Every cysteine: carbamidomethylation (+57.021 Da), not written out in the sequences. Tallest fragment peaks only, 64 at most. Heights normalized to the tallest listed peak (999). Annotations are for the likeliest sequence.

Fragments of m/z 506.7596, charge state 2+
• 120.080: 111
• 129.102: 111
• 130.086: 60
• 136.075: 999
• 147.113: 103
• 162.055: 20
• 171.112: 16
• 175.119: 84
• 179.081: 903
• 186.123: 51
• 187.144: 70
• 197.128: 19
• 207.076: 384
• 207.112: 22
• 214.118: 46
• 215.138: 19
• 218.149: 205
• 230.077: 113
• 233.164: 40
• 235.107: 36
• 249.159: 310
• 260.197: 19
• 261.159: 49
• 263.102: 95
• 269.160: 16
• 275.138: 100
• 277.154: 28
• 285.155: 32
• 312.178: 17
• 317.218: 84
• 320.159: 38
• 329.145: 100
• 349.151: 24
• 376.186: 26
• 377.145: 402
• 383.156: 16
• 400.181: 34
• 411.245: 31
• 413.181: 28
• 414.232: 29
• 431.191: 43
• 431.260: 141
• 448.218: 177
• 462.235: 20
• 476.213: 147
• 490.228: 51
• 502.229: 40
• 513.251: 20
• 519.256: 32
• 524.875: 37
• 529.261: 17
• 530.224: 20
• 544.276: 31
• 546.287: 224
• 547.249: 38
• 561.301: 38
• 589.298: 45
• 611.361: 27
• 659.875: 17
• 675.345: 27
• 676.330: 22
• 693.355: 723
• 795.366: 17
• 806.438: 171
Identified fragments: y1 at 147.113, y2 at 218.149, y3 at 317.218, y4 at 431.260, y5 at 546.287, y6 at 693.355, y7 at 806.438, b1 at 207.076, b2 at 320.159, b6 at 795.366, y1-H2O at 129.102, y1-NH3 at 130.086, y4-NH3 at 414.232, y5-NH3 at 529.261, y6-H2O at 675.345, y6-NH3 at 676.330, a1 at 179.081, int(VA) at 171.112, int(NV-CO) at 186.123, int(NV) at 214.118, int(DN) at 230.077, int(IF-CO) at 233.164, int(FD-CO) at 235.107, int(IF) at 261.159, int(FD) at 263.102, int(NVA) at 285.155, int(DNV) at 329.145, int(IFD) at 376.186, int(FDN) at 377.145, int(DNVA) at 400.181, int(FDNV) at 476.213, int(IFDN) at 490.228, imm(F) at 120.080, imm(Y) at 136.075
Interpretation: [Carbamyl]-YIFDNVAK
Conf.: 99%
Other possibilities: none found
Modifications: carbamylation on the N-terminus
Molecular formula: C47H69N11O14
Share of listed intensity explained: 80%
Taxon: Homo sapiens
Residues the ladder does not order: none

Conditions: Sample origin: Homo sapiens. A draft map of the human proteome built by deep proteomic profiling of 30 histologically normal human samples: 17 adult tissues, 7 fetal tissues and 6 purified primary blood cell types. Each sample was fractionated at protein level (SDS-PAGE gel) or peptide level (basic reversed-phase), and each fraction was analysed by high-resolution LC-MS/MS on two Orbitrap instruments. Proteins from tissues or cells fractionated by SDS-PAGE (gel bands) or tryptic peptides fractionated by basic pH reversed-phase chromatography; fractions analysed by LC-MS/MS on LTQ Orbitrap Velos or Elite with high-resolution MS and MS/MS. Sample details: clinical group: histologically normal; time: fetal; material: testis; extract: basic reversed-phase peptide fractionation; method: basic reversed-phase fractionation, LTQ Orbitrap Elite; fraction: 07. Protease used: trypsin. Fragment ions were generated by HCD.